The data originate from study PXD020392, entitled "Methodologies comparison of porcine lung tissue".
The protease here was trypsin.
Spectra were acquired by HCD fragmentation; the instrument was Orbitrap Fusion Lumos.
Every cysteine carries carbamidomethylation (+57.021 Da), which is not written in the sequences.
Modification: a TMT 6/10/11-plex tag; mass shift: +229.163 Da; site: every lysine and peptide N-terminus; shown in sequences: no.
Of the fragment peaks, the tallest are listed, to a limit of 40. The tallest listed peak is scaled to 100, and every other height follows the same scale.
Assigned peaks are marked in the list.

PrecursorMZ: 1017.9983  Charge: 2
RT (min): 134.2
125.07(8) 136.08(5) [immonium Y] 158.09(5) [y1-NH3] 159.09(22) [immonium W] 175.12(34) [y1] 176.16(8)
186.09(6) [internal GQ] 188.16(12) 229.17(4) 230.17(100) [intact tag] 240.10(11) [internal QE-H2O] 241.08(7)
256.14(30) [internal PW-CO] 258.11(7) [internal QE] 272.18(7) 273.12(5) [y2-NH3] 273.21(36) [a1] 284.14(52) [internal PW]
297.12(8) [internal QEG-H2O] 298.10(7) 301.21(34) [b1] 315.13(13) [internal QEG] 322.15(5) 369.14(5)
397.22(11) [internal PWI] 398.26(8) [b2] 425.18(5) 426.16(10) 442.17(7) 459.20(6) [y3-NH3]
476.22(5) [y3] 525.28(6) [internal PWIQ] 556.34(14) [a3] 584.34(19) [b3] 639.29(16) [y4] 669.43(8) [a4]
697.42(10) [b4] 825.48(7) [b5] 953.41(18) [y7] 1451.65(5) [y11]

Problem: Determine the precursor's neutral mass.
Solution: A neutral mass of 2033.982 Da follows from (m/z − 1.00728) × 2.

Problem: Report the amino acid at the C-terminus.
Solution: R = arginine.

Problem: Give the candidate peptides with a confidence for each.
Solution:
#1 APWIQQEGQEYWDR, very strong